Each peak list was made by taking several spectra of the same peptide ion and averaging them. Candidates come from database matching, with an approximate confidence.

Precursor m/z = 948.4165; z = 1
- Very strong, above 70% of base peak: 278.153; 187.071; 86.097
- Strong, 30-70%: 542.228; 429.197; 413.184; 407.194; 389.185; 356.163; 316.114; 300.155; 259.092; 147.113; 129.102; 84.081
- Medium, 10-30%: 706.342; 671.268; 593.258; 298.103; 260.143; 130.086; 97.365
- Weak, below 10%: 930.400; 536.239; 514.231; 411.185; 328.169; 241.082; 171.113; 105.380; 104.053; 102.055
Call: Q(pyro)MLGEEMK [firm]
Mods: cyclisation to pyroglutamate on Q1
Elemental formula: C39H65N9O14S2
Theoretical neutral mass: 947.4092 Da
Share of listed intensity explained: 96%
Explained peaks: y1 = 147.113 | y2 = 278.153 | y3 = 407.194 | y4 = 536.239 | y5 = 593.258 | y6 = 706.342 | b3 = 356.163 | b4 = 413.184 | b5 = 542.228 | b6 = 671.268 | y1-18 = 129.102 | y2-18 = 260.143 | y3-18 = 389.185 | a3 = 328.169 | a5 = 514.231 | precursor-18 = 930.400 | int LG = 171.113 | int GE = 187.071 | int EE-18 = 241.082 | int EE = 259.092 | int GEE-18 = 298.103 | int LGE = 300.155 | int GEE = 316.114 | int LGEE = 429.197 | Imm-K-17 = 84.081 | Imm-L/I = 86.097 | Imm-E = 102.055 | Imm-M = 104.053

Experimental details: The sample under study is from Escherichia coli. Dissociation method: HCD.